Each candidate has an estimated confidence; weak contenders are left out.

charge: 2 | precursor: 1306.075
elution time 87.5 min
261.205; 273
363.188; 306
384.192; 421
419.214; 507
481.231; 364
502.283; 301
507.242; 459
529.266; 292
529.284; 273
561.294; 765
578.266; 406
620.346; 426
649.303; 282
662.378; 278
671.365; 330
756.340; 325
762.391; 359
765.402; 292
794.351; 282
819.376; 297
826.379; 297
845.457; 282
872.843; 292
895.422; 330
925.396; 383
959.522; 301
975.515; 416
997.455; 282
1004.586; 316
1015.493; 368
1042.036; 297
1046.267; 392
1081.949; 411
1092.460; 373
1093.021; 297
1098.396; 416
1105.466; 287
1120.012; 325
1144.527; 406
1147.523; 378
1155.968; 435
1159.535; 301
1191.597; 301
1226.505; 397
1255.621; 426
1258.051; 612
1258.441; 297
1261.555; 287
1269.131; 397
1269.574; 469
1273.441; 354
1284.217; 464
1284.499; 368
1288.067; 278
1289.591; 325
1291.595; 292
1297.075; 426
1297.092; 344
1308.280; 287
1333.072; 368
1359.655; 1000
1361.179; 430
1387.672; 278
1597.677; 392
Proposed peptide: SVNLDQWTAEQIQC[+71.0371]MQDMGNTK
Confidence: tentative, 60%
Precursor neutral mass: 2610.135 Da
Fragment assignments:
529.266: b5
826.379: b7-NH3
997.455: b9-H2O
1015.493: b9
1144.527: b10
1226.505: y10
1297.075: precursor-H2O²⁺

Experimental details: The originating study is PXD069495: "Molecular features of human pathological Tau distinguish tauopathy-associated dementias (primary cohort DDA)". This one is from Homo sapiens. Conditions of this sample: material: cerebral cortex; clinical group: Alzheimer disease; extract: sarkosyl-insoluble fraction. Proteolytic enzyme: trypsin. Measurements were performed with timsTOF Pro as the instrument.